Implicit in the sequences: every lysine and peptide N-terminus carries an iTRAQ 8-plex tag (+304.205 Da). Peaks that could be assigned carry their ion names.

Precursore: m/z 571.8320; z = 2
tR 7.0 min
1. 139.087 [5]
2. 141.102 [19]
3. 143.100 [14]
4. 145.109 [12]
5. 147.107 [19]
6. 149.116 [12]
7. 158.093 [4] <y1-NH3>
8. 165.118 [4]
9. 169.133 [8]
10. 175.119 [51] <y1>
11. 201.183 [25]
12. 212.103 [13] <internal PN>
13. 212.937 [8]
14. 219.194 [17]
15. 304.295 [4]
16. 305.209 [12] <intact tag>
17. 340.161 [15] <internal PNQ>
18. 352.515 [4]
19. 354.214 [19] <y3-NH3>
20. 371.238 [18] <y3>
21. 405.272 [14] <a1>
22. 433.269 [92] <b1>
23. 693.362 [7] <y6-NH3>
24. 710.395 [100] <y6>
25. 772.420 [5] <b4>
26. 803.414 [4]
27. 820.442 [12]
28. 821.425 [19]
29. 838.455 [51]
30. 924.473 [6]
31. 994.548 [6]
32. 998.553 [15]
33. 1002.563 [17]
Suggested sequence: QPNQPVR 0.60; or something else 0.40
Precursor neutral mass: 1141.649 Da

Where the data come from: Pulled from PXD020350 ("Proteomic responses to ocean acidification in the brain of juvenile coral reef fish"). Biological source: Acanthochromis polyacanthus. Recorded for this sample: material: whole brain; time: juvenile, 5 weeks old; extract: protein, tryptic peptides, SCX fractionated; mixed channels: control and elevated CO2 (short-term, long-term, inter-generational) for sensitive and tolerant parental phenotypes. Enzyme used for proteolysis: trypsin. The spectra were recorded on Q Exactive HF.